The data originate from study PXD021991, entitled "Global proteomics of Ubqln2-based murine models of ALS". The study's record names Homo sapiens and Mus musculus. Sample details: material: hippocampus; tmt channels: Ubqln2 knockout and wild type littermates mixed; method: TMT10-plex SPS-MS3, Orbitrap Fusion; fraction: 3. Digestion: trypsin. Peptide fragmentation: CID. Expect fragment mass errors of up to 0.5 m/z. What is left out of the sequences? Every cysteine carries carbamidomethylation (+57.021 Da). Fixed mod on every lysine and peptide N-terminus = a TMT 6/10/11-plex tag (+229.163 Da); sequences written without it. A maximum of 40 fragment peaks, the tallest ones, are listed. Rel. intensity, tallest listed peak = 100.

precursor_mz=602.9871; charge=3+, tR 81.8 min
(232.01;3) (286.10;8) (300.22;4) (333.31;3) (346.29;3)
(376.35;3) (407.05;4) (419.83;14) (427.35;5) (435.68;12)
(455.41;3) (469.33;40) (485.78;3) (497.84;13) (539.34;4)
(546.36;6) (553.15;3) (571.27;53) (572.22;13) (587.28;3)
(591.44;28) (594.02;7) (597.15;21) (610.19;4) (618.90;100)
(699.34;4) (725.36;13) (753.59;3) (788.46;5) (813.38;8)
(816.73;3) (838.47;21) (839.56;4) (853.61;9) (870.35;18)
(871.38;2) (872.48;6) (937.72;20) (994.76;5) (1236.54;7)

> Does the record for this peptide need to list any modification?
Negative.

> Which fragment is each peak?
232.01 (y2) | 346.29 (y3) | 571.27 (y5) | 286.10 (y5++) | 699.34 (y6) | 813.38 (y7) | 407.05 (y7++) | 870.35 (y8) | 435.68 (y8++) | 725.36 (b4) | 838.47 (b5) | 419.83 (b5++) | 469.33 (b6++) | 497.84 (b7++) | 1236.54 (b9) | 618.90 (b9++) | 788.46 (b12++) | 572.22 (y5 iso1) | 839.56 (b5 iso1) | 871.38 (y8 iso1)

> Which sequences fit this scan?
FYGQLVGNQPQNGR
Probability: 0.99

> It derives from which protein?
Probable E3 ubiquitin-protein ligase DTX3 (DTX3, Q8N9I9, Homo sapiens), residues 205 to 218; the same sequence is also encoded elsewhere (other genes: 1).

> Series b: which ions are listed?
b4, b5, b6, b7, b9 and b12.

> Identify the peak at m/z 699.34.
That's y6 at m/z 699.34, in other words the last 6 residues (QPQNGR), charge 1+.